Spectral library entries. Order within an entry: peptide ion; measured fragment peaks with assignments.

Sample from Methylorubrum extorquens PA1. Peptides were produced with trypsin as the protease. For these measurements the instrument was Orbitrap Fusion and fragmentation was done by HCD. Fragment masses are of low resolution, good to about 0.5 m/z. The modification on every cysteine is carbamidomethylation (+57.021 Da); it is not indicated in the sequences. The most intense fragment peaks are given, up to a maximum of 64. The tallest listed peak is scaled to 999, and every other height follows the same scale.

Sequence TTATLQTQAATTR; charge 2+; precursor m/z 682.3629
	mz:454.26 | height:999
	mz:341.05 | height:935
	mz:452.27 | height:444
	mz:876.47 | height:420 | label:y_8
	mz:748.48 | height:368 | label:y_7
	mz:989.62 | height:233 | label:y_9
	mz:436.25 | height:221
	mz:565.18 | height:221
	mz:470.22 | height:218 | label:b_5-H2O
	mz:296.12 | height:212
	mz:537.28 | height:187
	mz:654.44 | height:186
	mz:519.37 | height:180 | label:y_5
	mz:313.16 | height:170
	mz:553.28 | height:168
	mz:185.16 | height:159 | label:b_2-H2O
	mz:256.10 | height:151 | label:b_3-H2O
	mz:583.26 | height:142
	mz:664.25 | height:142
	mz:377.26 | height:137 | label:y_3
	mz:268.18 | height:112
	mz:551.21 | height:105
	mz:425.30 | height:104
	mz:647.40 | height:99 | label:y_6
	mz:339.11 | height:98
	mz:453.42 | height:98
	mz:175.01 | height:97
	mz:382.99 | height:97
	mz:1090.78 | height:95 | label:y_10
	mz:323.15 | height:93
	mz:357.29 | height:87 | label:b_4-H2O
	mz:595.38 | height:86
	mz:524.25 | height:82
	mz:636.38 | height:77
	mz:580.69 | height:77
	mz:276.11 | height:75 | label:y_2
	mz:342.04 | height:74
	mz:749.45 | height:74 | label:y_7 M+1
	mz:213.08 | height:73
	mz:1161.80 | height:73
	mz:538.15 | height:73
	mz:877.40 | height:72 | label:y_8 M+1
	mz:572.37 | height:72 | label:y_11-H2O++
	mz:545.29 | height:71
	mz:426.21 | height:70
	mz:611.31 | height:70
	mz:448.22 | height:70 | label:y_4
	mz:673.38 | height:68 | label:p-H2O++
	mz:549.42 | height:68
	mz:598.43 | height:67 | label:b_6-H2O
	mz:573.34 | height:65
	mz:619.46 | height:64
	mz:129.21 | height:63
	mz:637.34 | height:62
	mz:496.45 | height:62
	mz:488.20 | height:62 | label:b_5
	mz:762.14 | height:60
	mz:486.07 | height:60
	mz:509.60 | height:57
	mz:508.39 | height:56
	mz:555.23 | height:56
	mz:525.29 | height:55
	mz:375.13 | height:55
	mz:203.02 | height:53 | label:b_2
Certainty: 99%

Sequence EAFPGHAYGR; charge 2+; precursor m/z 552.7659
	mz:379.29 | height:999 | label:y_7++
	mz:757.52 | height:766 | label:y_7
	mz:201.09 | height:490 | label:b_2
	mz:120.13 | height:457 | label:immonium F
	mz:543.80 | height:400 | label:p-H2O++
	mz:520.93 | height:353
	mz:209.14 | height:314
	mz:302.15 | height:304 | label:y_5++
	mz:452.96 | height:272 | label:y_8++
	mz:660.50 | height:249 | label:y_6
	mz:129.16 | height:229
	mz:621.42 | height:214 | label:b_6-H2O
	mz:727.78 | height:204
	mz:831.48 | height:192
	mz:466.30 | height:176 | label:y_4
	mz:434.92 | height:172
	mz:535.25 | height:171
	mz:175.16 | height:162 | label:y_1
	mz:478.45 | height:161
	mz:586.41 | height:160
	mz:366.93 | height:151
	mz:616.39 | height:146
	mz:512.44 | height:146
	mz:185.10 | height:144
	mz:904.50 | height:141 | label:y_8
	mz:679.14 | height:141
	mz:173.17 | height:134 | label:a_2
	mz:443.39 | height:134
	mz:383.90 | height:134
	mz:183.17 | height:131 | label:b_2-H2O
	mz:181.09 | height:130
	mz:716.46 | height:129
	mz:485.53 | height:128
	mz:585.43 | height:121
	mz:481.91 | height:119
	mz:319.10 | height:118
	mz:464.17 | height:118
	mz:461.07 | height:116
	mz:603.31 | height:114 | label:y_5
	mz:507.24 | height:107
	mz:758.72 | height:106 | label:y_7 M+1
	mz:283.99 | height:104
	mz:541.19 | height:103
	mz:331.10 | height:102
	mz:508.44 | height:101
	mz:664.37 | height:100
	mz:386.02 | height:97
	mz:451.69 | height:96
	mz:473.56 | height:96
	mz:608.27 | height:95
	mz:395.15 | height:95 | label:y_3
	mz:424.49 | height:94
	mz:322.71 | height:93
	mz:794.41 | height:93
	mz:438.03 | height:93
	mz:446.17 | height:91
	mz:604.64 | height:91
	mz:814.09 | height:91
	mz:670.76 | height:90
	mz:369.33 | height:89
	mz:671.95 | height:85
	mz:200.36 | height:84
	mz:453.92 | height:84
	mz:231.99 | height:83
Certainty: 99%

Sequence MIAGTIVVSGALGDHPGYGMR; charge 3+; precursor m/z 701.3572
	mz:217.17 | height:999 | label:a_2
	mz:708.94 | height:499 | label:y_14++
	mz:815.11 | height:390 | label:y_16++
	mz:758.51 | height:359 | label:y_15++
	mz:929.51 | height:324 | label:b_10 or y_19++
	mz:245.08 | height:319 | label:b_2
	mz:680.43 | height:260 | label:y_6
	mz:172.10 | height:256
	mz:817.50 | height:245 | label:y_7
	mz:615.75 | height:200 | label:y_12++
	mz:456.20 | height:181 | label:b_5-H2O or b_10-H2O++
	mz:659.35 | height:181 | label:y_13++
	mz:989.62 | height:148 | label:y_9
	mz:674.64 | height:143
	mz:930.12 | height:137
	mz:230.15 | height:134
	mz:185.32 | height:131
	mz:226.03 | height:129
	mz:587.26 | height:125 | label:b_6 or y_11++
	mz:356.06 | height:121
	mz:885.49 | height:120
	mz:737.39 | height:118
	mz:455.26 | height:115
	mz:1317.84 | height:115 | label:y_13
	mz:513.49 | height:111
	mz:343.01 | height:111
	mz:568.73 | height:105
	mz:681.62 | height:102 | label:y_6 M+1
	mz:175.10 | height:100 | label:y_1
	mz:836.56 | height:100
	mz:614.48 | height:98
	mz:542.47 | height:96
	mz:272.16 | height:96
	mz:723.28 | height:94
	mz:573.47 | height:93
	mz:828.10 | height:92
	mz:1102.56 | height:91 | label:y_10
	mz:1103.71 | height:90
	mz:531.20 | height:89
	mz:316.13 | height:88 | label:b_3
	mz:857.39 | height:88
	mz:386.89 | height:87
	mz:596.10 | height:87
	mz:639.89 | height:86
	mz:120.38 | height:86
	mz:1416.90 | height:85 | label:y_14
	mz:786.53 | height:84
	mz:1016.81 | height:82
	mz:298.22 | height:82 | label:b_3-H2O
	mz:243.26 | height:80
	mz:920.48 | height:79 | label:y_19-H2O++
	mz:474.23 | height:78 | label:b_5
	mz:1027.32 | height:78
	mz:414.43 | height:78
	mz:610.47 | height:76
	mz:565.51 | height:75 | label:y_5-H2O
	mz:400.79 | height:75
	mz:742.85 | height:74
	mz:894.69 | height:74
	mz:601.19 | height:72
	mz:643.52 | height:71 | label:b_14++
	mz:409.89 | height:70
	mz:761.24 | height:70
	mz:361.18 | height:70
Certainty: 99%

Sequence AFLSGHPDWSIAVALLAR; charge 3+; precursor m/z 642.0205
	mz:543.38 | height:999 | label:y_5
	mz:713.54 | height:810 | label:y_7
	mz:853.80 | height:610 | label:y_16++
	mz:120.23 | height:587 | label:immonium F
	mz:472.44 | height:518 | label:y_4
	mz:714.54 | height:490 | label:y_7 M+1
	mz:191.19 | height:481 | label:a_2
	mz:359.14 | height:450 | label:y_3
	mz:219.01 | height:340
	mz:246.19 | height:340 | label:y_2
	mz:1099.57 | height:307 | label:y_10
	mz:1311.87 | height:276 | label:y_12
	mz:1098.57 | height:267 | label:b_10
	mz:544.41 | height:248 | label:y_5 M+1
	mz:395.16 | height:227
	mz:175.20 | height:213 | label:y_1
	mz:826.66 | height:211 | label:y_8
	mz:951.64 | height:200
	mz:913.76 | height:194 | label:y_9
	mz:797.63 | height:174
	mz:614.50 | height:165
	mz:185.18 | height:157
	mz:173.16 | height:156
	mz:473.53 | height:154 | label:y_4 M+1
	mz:927.25 | height:147 | label:y_17++
	mz:573.27 | height:145
	mz:1081.44 | height:145
	mz:367.23 | height:143
	mz:143.14 | height:141
	mz:597.86 | height:139
	mz:868.36 | height:134
	mz:1312.97 | height:132 | label:y_12 M+1
	mz:129.11 | height:132
	mz:613.31 | height:131 | label:b_6
	mz:488.27 | height:131
	mz:229.19 | height:127 | label:y_2-NH3
	mz:1283.80 | height:126
	mz:606.82 | height:125
	mz:914.57 | height:122 | label:y_9 M+1
	mz:550.12 | height:121 | label:b_10++ or y_10++
	mz:919.62 | height:121
	mz:863.54 | height:120
	mz:741.24 | height:118
	mz:1282.69 | height:117 | label:b_12
	mz:1080.41 | height:115
	mz:130.06 | height:113
	mz:782.84 | height:112
	mz:593.06 | height:108
	mz:598.75 | height:105
	mz:677.65 | height:103
	mz:716.04 | height:102 | label:y_13-H2O++
	mz:727.28 | height:102 | label:b_14++
	mz:533.37 | height:101
	mz:1100.65 | height:99 | label:y_10 M+1
	mz:254.82 | height:98
	mz:159.08 | height:97 | label:immonium W
	mz:482.61 | height:95
	mz:121.26 | height:94
	mz:517.38 | height:94
	mz:542.73 | height:93
	mz:644.52 | height:91
	mz:969.54 | height:89
	mz:936.57 | height:88
	mz:1211.54 | height:88 | label:b_11
Certainty: 99%

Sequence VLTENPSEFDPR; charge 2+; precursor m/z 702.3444
	mz:272.08 | height:999 | label:y_2
	mz:847.50 | height:398 | label:y_7
	mz:185.11 | height:209 | label:a_2
	mz:213.11 | height:185 | label:b_2
	mz:230.95 | height:102
	mz:961.55 | height:102 | label:y_8
	mz:1191.55 | height:94 | label:y_10
	mz:576.23 | height:85
	mz:848.44 | height:81 | label:y_7 M+1
	mz:273.06 | height:79
	mz:345.18 | height:78
	mz:175.13 | height:66 | label:y_1
	mz:540.27 | height:52 | label:b_5-NH3
	mz:314.16 | height:45 | label:b_3
	mz:215.13 | height:42
	mz:512.28 | height:40
	mz:539.38 | height:39 | label:b_5-H2O
	mz:750.51 | height:35
	mz:1090.46 | height:35 | label:y_9
	mz:296.20 | height:34 | label:b_3-H2O
	mz:203.08 | height:32
	mz:534.26 | height:32 | label:y_4
	mz:1114.54 | height:28 | label:b_10-H2O
	mz:425.24 | height:28 | label:b_4-H2O
	mz:690.45 | height:27
	mz:558.36 | height:27
	mz:1192.58 | height:26 | label:y_10 M+1
	mz:214.16 | height:26
	mz:265.02 | height:26
	mz:317.21 | height:25
	mz:254.19 | height:25 | label:y_2-H2O
	mz:136.22 | height:25
	mz:529.19 | height:25
	mz:325.21 | height:24
	mz:354.08 | height:24
	mz:494.27 | height:24
	mz:557.39 | height:23 | label:b_5
	mz:634.26 | height:23
	mz:596.35 | height:22 | label:y_10++
	mz:327.11 | height:22
	mz:326.13 | height:22
	mz:329.84 | height:22
	mz:424.42 | height:22
	mz:653.09 | height:21
	mz:815.69 | height:21
	mz:255.13 | height:21
	mz:487.60 | height:21
	mz:197.19 | height:21
	mz:464.06 | height:20
	mz:903.39 | height:20
	mz:685.38 | height:20
	mz:169.22 | height:20
	mz:444.29 | height:20
	mz:186.21 | height:20
	mz:458.34 | height:19
	mz:112.06 | height:19
	mz:1091.42 | height:18 | label:y_9 M+1
	mz:522.32 | height:18
	mz:496.30 | height:18
	mz:397.24 | height:18
	mz:344.45 | height:18
	mz:495.31 | height:17
	mz:486.24 | height:17
	mz:663.69 | height:17
Certainty: 99%